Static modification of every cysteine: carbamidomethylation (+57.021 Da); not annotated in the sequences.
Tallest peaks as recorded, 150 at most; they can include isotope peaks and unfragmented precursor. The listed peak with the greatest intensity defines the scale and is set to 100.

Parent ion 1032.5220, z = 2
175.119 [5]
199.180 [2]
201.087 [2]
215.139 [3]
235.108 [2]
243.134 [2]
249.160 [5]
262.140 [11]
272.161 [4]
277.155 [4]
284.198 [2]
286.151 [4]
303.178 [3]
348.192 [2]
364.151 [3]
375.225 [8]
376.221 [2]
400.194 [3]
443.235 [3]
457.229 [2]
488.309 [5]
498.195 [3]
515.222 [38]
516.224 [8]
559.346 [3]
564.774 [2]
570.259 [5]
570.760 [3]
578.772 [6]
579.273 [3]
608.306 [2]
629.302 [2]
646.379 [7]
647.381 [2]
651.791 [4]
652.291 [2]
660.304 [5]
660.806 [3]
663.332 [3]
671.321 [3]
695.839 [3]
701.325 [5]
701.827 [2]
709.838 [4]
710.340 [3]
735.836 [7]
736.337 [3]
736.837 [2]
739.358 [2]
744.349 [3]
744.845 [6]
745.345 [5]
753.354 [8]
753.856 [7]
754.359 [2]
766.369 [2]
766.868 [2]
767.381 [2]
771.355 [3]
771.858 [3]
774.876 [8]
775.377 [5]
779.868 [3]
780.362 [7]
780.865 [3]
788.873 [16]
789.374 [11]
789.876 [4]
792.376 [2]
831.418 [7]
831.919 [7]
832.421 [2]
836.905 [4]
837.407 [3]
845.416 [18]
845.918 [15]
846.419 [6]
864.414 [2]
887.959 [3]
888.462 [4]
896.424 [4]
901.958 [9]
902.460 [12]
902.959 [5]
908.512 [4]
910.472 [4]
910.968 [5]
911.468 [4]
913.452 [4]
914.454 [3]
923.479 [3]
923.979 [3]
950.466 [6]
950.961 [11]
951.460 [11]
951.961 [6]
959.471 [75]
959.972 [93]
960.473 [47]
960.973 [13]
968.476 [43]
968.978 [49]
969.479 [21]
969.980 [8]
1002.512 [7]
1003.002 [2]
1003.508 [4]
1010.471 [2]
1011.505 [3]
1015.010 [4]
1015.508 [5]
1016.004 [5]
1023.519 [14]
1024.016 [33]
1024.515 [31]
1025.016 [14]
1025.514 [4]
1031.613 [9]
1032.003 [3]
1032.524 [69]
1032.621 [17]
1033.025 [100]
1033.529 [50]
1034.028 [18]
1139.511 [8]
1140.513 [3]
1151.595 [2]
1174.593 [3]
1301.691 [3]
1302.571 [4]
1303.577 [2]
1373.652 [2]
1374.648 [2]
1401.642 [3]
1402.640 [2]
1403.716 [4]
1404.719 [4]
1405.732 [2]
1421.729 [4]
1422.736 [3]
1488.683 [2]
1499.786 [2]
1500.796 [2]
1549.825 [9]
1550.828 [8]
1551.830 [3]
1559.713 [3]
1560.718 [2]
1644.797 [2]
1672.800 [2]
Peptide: RENDRIENEYVSALLDK
Confidence in the match: 99%
Also possible: none found
Mods: none | Chemical formula: C87H142N26O32 | Theoretical neutral mass: 2063.0283 Da | Error: +0.5 ppm | Bond coverage: 13 of 16 | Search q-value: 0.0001 | From protein: Trigger factor (tig, Q8R5Z2) | Measured neutral mass: 2063.029 Da
Marked peaks: internal-IE-28 = 215.139; internal-IE = 243.134; y2 = 262.140; internal-SAL = 272.161; b2 = 286.151; y3 = 375.225; b3 = 400.194; y4 = 488.309; b4-17 = 498.195; b4 = 515.222; b4 M+1 = 516.224; y5 = 559.346; b9-17^2 = 570.259; b9-17^2 M+1 = 570.760; b9^2 = 578.772; b9^2 M+1 = 579.273; y6 = 646.379; y6 M+1 = 647.381; b10-17^2 = 651.791; b10-17^2 M+1 = 652.291; b10^2 = 660.304; b10^2 M+1 = 660.806; b5 = 671.321; b11-17^2 = 701.325; b11-17^2 M+1 = 701.827; b11^2 = 709.838; b11^2 M+1 = 710.340; b12-18^2 = 744.349; b12-17^2 = 744.845; b12-17^2 M+1 = 745.345; b12^2 = 753.354; b12^2 M+1 = 753.856; b12^2 M+2 = 754.359; b6-17 = 767.381; b13-18^2 = 779.868; b13-17^2 = 780.362; b13-17^2 M+1 = 780.865; b13^2 = 788.873; b13^2 M+1 = 789.374; b13^2 M+2 = 789.876; b14-17^2 = 836.905; b14-17^2 M+1 = 837.407; b14^2 = 845.416; b14^2 M+1 = 845.918; b14^2 M+2 = 846.419; b7-17 = 896.424; b15^2 = 901.958; b15^2 M+1 = 902.460; b15^2 M+2 = 902.959; y8 = 908.512; b7 = 913.452; b7 M+1 = 914.454; b16-18^2 = 950.466; b16-17^2 = 950.961; b16-17^2 M+1 = 951.460; b16-17^2 M+2 = 951.961; b16^2 = 959.471; b16^2 M+1 = 959.972; b16^2 M+2 = 960.473; b16^2 M+3 = 960.973; b8-17 = 1010.471; p-18^2 = 1023.519; p-17^2 = 1024.016; p-17^2 M+1 = 1024.515; p-17^2 M+2 = 1025.016; p-17^2 M+3 = 1025.514; p^2 = 1032.524; p^2 M+1 = 1033.025; p^2 M+2 = 1033.529; p^2 M+3 = 1034.028; b9-17 = 1139.511; b9-17 M+1 = 1140.513; y10 = 1151.595; b10-17 = 1302.571; b10-17 M+1 = 1303.577; b11-17 = 1401.642; b11-17 M+1 = 1402.640; b12-17 = 1488.683; y13 = 1549.825; y13 M+1 = 1550.828; y13 M+2 = 1551.830; b13-17 = 1559.713; b13-17 M+1 = 1560.718; b14-17 = 1672.800

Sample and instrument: Species sampled: Fusobacterium nucleatum subsp. nucleatum ATCC 23726. Sample details: strain: ATCC 23726; material: cells; genome: NZ_CP028109.1. The proteins had been digested by trypsin. Spectra were acquired by HCD fragmentation; the instrument was Orbitrap Fusion.